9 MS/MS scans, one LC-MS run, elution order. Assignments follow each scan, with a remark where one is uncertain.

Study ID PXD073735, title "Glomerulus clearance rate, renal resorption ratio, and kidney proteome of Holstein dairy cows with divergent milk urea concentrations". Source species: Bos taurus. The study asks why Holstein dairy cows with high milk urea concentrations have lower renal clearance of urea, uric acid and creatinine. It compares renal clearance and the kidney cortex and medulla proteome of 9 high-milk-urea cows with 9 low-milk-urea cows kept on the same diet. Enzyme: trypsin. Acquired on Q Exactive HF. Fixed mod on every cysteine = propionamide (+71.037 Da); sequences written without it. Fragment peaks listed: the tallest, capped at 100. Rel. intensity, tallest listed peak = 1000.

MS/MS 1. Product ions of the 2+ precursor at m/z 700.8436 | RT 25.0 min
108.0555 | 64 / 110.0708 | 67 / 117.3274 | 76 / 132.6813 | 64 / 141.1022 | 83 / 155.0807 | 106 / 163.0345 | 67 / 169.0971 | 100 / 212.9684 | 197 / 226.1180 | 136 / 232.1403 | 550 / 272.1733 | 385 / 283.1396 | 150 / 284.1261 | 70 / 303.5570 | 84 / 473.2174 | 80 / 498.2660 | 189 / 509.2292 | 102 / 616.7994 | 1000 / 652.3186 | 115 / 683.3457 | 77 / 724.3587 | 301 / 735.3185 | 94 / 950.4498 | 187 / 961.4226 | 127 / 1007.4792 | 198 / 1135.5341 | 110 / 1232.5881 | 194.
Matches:
  PAPGAGPEPEPEPR (confidence 99%)
PTMs: none; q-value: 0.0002; Species: Bos taurus
Assigned peaks: a2 at 141.1022, PG internal at 155.0807, b2 at 169.0971, APG internal at 226.1180, y2 at 272.1733, PGAG internal at 283.1396, GPE internal at 284.1261, y4 at 498.2660, y12^2 at 616.7994, y13^2 at 652.3186, y6 at 724.3587, y8 at 950.4498, y9 at 1007.4792, y11 at 1135.5341, y12 at 1232.5881

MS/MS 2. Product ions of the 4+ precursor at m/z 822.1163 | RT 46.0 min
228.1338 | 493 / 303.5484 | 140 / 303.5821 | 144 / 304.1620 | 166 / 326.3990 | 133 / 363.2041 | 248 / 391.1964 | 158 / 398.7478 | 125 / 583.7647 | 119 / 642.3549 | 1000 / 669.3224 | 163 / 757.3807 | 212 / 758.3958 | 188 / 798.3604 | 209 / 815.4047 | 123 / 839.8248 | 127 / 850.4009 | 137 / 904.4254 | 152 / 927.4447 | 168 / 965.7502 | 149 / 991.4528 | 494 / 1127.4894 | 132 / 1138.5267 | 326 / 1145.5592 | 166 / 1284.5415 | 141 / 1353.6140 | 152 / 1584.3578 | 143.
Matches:
  AGVYPEKDQAENEDGAQENTFSM(ox)DPQLER as its M+1 isotope (confidence 85%)
PTMs: oxidation on M23; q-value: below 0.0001; Species: Bos taurus
Assigned peaks: b3 at 228.1338, y2 at 304.1620, a4 at 363.2041, b4 at 391.1964, y5 at 642.3549, PEKDQA internal at 669.3224, y6 at 757.3807, y7 at 904.4254, y8 at 991.4528, y9 at 1138.5267, y11 at 1353.6140

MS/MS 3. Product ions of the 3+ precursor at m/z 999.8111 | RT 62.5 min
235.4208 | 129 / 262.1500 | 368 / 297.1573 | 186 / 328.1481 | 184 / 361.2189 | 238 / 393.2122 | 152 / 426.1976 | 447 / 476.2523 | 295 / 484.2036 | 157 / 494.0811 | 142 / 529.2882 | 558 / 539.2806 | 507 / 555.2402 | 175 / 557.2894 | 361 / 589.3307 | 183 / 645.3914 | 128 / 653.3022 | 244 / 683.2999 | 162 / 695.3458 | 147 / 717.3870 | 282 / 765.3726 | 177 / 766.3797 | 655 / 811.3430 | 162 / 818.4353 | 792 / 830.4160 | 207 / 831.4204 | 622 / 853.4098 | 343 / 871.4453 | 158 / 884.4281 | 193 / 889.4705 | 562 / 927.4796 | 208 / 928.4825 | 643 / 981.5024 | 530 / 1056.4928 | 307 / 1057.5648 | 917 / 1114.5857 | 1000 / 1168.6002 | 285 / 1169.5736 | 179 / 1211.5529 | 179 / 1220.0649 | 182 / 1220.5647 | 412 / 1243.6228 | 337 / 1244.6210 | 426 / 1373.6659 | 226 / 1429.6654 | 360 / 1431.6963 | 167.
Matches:
  ESLGGLPETPAGEEAQGEEGPAATQLDVSR as its M+2 isotope (confidence 90%)
PTMs: none; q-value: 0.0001; Species: Bos taurus
Assigned peaks: y2 at 262.1500, GPAA internal at 297.1573, PET internal at 328.1481, y3 at 361.2189, b5-H2O at 426.1976, y4 at 476.2523, PAGEE internal at 484.2036, y10^2 at 529.2882, b6-H2O at 539.2806, PAGEEA internal at 555.2402, b6 at 557.2894, y5 at 589.3307, y6 at 717.3870, b8-H2O at 765.3726, b8-H2O isotope at 766.3797, y7 at 818.4353, b9 at 884.4281, y8 at 889.4705, y21^2 at 1056.4928, y10 at 1057.5648, y11 at 1114.5857, y24-NH3^2 at 1211.5529, y24^2 at 1220.0649, b13-H2O at 1220.5647, y12 at 1243.6228, y12 isotope at 1244.6210

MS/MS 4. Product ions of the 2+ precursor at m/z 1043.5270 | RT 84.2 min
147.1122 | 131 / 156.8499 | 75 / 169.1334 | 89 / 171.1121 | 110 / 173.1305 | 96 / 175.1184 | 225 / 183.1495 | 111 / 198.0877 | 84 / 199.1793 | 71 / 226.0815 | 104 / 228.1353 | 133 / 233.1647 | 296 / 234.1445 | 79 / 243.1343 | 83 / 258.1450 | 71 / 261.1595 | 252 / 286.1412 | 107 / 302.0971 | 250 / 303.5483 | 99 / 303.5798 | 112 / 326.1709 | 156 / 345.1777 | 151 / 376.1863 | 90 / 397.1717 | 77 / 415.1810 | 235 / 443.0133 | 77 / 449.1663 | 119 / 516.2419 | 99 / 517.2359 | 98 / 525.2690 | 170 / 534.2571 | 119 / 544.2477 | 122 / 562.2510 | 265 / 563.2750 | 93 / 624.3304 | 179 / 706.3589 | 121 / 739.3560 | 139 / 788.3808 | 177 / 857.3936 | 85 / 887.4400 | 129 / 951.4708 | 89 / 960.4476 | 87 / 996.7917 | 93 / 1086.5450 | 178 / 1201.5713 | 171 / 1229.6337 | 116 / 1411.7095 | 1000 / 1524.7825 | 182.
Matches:
  FLN(deam)GELPLDSFIDVYQSK (confidence 90%)
PTMs: deamidation on N3; Species: Bos taurus
Assigned peaks: y1 at 147.1122, a2 at 233.1647, y2 at 234.1445, EL internal at 243.1343, b2 at 261.1595, LN(deam)G internal at 286.1412, N(deam)GE internal at 302.0971, PLD internal at 326.1709, y3-NH3 at 345.1777, b3 at 376.1863, LN(deam)GE internal at 415.1810, y4 at 525.2690, a5 at 534.2571, b5 at 562.2510, y5 at 624.3304, y12^2 at 706.3589, y6 at 739.3560, y9 at 1086.5450, y10 at 1201.5713, y12 at 1411.7095, y13 at 1524.7825

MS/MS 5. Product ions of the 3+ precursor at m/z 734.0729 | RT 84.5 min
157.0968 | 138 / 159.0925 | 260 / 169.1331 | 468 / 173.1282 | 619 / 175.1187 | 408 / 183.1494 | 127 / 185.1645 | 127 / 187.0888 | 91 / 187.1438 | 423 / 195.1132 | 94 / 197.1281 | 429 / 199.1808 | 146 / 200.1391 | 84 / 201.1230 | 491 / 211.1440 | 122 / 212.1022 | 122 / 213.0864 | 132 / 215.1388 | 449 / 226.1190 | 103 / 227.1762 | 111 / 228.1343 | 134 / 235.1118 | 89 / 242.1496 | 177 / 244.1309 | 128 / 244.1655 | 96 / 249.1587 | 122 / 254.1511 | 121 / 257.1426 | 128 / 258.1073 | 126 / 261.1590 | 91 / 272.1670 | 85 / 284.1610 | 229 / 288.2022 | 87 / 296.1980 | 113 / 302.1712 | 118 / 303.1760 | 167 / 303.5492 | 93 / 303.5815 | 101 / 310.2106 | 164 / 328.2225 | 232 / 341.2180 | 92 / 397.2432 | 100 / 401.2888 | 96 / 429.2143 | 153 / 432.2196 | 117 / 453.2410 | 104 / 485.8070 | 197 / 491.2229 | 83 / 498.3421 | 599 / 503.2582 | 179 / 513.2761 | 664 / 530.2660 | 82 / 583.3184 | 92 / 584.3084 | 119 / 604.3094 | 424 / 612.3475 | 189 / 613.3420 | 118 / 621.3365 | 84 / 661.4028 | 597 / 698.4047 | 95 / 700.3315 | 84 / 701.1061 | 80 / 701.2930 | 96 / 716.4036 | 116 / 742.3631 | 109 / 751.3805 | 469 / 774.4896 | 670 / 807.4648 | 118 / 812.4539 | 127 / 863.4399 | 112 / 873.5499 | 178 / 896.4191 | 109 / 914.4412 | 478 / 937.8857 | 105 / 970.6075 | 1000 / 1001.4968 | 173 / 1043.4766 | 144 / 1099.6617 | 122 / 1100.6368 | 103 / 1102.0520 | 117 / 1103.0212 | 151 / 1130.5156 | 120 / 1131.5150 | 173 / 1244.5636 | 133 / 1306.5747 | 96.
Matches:
  TLIIQEMDGVEPVLYPLLR as its M+1 isotope (confidence 99%)
PTMs: none; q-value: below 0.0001; Species: Bos taurus
Assigned peaks: y1 at 175.1187, a2 at 187.1438, b2-H2O at 197.1281, b2 at 215.1388, y2 at 288.2022, b3-H2O at 310.2106, b3 at 328.2225, y3 at 401.2888, y8^2 at 485.8070, y4 at 498.3421, y5 at 661.4028, b6 at 698.4047, y6 at 774.4896, y7 at 873.5499, y8 at 970.6075, b9 at 1001.4968

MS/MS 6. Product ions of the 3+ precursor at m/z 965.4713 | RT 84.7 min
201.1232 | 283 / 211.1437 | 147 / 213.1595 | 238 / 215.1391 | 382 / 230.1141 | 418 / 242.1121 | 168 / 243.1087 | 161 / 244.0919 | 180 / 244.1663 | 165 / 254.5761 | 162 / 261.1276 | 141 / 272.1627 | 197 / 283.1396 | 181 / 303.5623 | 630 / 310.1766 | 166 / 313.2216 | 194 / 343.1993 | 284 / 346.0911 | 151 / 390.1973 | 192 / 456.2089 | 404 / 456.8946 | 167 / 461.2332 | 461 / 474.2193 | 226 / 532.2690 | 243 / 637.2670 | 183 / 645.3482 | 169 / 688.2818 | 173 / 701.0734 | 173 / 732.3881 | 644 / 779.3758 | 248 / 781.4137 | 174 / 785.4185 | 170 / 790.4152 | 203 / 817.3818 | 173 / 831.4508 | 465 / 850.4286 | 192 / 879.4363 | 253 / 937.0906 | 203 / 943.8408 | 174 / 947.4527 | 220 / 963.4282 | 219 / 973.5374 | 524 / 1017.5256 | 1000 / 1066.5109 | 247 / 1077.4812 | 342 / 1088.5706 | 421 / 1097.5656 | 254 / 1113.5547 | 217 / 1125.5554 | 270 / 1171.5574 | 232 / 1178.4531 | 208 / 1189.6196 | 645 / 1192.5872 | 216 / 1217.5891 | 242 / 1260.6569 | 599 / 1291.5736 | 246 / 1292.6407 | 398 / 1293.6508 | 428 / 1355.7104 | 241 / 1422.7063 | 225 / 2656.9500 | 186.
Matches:
  KM(ox)QDQDEDATLTQLATAWVSLAAGGEK as its M+1 isotope (confidence 90%)
PTMs: oxidation on M2; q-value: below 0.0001; Species: Bos taurus
Assigned peaks: GGE internal at 244.0919, y4 at 390.1973, y5 at 461.2332, y6 at 532.2690, b11-H2O^2 at 637.2670, y7 at 645.3482, b12-NH3^2 at 688.2818, y8 at 732.3881, b14^2 at 817.3818, y9 at 831.4508, y10 at 1017.5256, y11 at 1088.5706, b10 at 1178.4531, y12 at 1189.6196, y13 at 1260.6569, y14-H2O at 1355.7104

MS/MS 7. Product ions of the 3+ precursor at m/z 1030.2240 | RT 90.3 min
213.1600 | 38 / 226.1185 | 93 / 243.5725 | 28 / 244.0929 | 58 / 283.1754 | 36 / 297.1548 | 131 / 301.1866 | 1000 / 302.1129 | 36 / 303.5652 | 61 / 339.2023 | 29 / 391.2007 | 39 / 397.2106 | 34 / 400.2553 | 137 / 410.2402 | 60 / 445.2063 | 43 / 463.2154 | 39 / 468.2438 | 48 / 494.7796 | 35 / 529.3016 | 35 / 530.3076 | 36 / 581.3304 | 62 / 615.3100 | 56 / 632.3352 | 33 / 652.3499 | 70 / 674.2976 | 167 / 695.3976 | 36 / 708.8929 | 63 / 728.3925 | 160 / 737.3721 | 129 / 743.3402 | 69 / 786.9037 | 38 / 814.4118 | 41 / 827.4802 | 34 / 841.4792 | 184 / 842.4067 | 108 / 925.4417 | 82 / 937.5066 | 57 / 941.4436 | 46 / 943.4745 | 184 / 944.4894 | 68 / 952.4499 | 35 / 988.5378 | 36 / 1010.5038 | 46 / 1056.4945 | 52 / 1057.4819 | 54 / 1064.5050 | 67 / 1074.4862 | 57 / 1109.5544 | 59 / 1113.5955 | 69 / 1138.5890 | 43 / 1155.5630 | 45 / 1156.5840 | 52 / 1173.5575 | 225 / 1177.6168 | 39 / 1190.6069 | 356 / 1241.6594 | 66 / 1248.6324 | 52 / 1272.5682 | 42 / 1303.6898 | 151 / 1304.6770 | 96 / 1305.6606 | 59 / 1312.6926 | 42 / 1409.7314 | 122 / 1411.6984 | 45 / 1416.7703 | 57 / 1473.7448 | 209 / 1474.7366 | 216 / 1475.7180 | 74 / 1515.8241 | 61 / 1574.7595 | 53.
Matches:
  FPLDAAIIFSDILVVPQALGM(ox)EVTMVPGK as its M+1 isotope (confidence 95%)
PTMs: oxidation on M21; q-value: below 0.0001; Species: Bos taurus
Assigned peaks: LV internal at 213.1600, PQ internal at 226.1185, y3-H2O at 283.1754, PQA internal at 297.1548, y3 at 301.1866, y4 at 400.2553, PQAL internal at 410.2402, IFSD internal at 463.2154, PLDAA internal at 468.2438, PLDAAI internal at 581.3304, b6 at 615.3100, y6 at 632.3352, b7 at 728.3925, y14^2 at 737.3721, y15^2 at 786.9037, b8 at 841.4792, b9 at 988.5378, y10 at 1064.5050, y11-CH4SO at 1113.5955, b11 at 1190.6069, y12 at 1248.6324, b12 at 1303.6898, y13-CH4SO at 1312.6926, y14-CH4SO at 1409.7314, b13 at 1416.7703, y14 at 1473.7448, y14 isotope at 1474.7366, b14 at 1515.8241

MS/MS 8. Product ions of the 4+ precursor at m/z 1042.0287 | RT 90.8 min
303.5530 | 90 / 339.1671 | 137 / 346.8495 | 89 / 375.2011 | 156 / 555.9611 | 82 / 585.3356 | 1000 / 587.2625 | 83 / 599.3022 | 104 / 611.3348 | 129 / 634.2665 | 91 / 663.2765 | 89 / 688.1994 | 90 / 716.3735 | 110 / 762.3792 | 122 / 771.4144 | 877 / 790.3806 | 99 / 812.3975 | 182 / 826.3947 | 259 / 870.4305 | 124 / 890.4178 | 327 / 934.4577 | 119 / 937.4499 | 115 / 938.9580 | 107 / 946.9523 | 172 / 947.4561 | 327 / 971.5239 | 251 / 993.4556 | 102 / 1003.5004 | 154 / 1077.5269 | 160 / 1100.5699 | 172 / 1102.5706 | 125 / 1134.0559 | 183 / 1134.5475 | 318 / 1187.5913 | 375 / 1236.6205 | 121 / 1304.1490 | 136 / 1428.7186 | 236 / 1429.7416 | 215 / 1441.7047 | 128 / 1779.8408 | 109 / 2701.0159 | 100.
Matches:
  HHPLNWLM(ox)YSINGAEIIFNPSATIGALSESLWPIEAR as its M+1 isotope (confidence 60%)
  HHPLNWLM(ox)YSINGAEIIFN(deam)PSATIGALSESLWPIEAR (confidence 20%)
Species: Bos taurus
Assigned peaks for the first candidate: y3 at 375.2011, y5 at 585.3356, b5 at 599.3022, y6 at 771.4144, b13^2 at 790.3806, b15^2 at 890.4178, b16^2 at 946.9523, b16^2 isotope at 947.4561, y8 at 971.5239, b17^2 at 1003.5004, y9 at 1100.5699, b19^2 at 1134.0559, y10 at 1187.5913, b15 at 1779.8408

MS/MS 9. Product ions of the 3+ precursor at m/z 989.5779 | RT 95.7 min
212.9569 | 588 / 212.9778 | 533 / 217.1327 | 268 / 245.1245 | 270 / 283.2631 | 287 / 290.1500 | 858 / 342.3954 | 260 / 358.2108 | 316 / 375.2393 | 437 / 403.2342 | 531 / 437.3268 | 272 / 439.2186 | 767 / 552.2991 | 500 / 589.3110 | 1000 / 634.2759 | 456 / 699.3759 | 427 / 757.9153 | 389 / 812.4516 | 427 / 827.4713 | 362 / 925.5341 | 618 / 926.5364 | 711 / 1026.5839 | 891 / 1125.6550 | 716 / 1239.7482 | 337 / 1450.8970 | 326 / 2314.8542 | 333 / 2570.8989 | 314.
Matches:
  FAALWPFLGIVAEVLVLVTIIFIYEK as its M+2 isotope (confidence 90%)
PTMs: none; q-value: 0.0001; Species: Bos taurus
Assigned peaks: b3 at 290.1500, PFL internal at 358.2108, a4 at 375.2393, b4 at 403.2342, y3 at 439.2186, y4 at 552.2991, b5 at 589.3110, y5 at 699.3759, y6 at 812.4516, y7 at 925.5341, y7 isotope at 926.5364, y8 at 1026.5839, y9 at 1125.6550, y12 at 1450.8970